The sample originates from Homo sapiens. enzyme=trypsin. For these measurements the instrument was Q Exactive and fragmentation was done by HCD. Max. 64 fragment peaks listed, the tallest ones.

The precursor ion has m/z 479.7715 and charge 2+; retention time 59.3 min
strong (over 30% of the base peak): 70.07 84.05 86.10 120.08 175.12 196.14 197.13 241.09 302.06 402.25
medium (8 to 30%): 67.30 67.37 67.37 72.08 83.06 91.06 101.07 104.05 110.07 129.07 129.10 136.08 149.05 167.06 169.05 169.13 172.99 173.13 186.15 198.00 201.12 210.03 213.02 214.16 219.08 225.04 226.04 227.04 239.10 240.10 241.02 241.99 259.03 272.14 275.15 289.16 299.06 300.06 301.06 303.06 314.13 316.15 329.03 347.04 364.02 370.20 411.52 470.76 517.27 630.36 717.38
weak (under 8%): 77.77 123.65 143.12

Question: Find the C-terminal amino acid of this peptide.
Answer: Residue: arginine (R).

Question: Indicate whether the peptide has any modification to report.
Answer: Modifications to report: none.

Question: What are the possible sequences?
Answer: QLSLDINR
Confidence: confident

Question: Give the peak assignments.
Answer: 175.12 = y1, 289.16 = y2, 402.25 = y3, 517.27 = y4, 630.36 = y5, 717.38 = y6, 272.14 = y2-NH3, 101.07 = a1, 214.16 = a2, 316.15 = int SLD, 84.05 = imm(Q-NH3), 86.10 = imm(L/I)

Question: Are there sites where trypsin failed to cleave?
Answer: No site was missed.

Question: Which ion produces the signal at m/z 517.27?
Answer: m/z 517.27 is identified as y4, representing the last 4 residues (DINR), charge 1+.

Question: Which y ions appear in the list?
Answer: y1, y2, y3, y4, y5 and y6.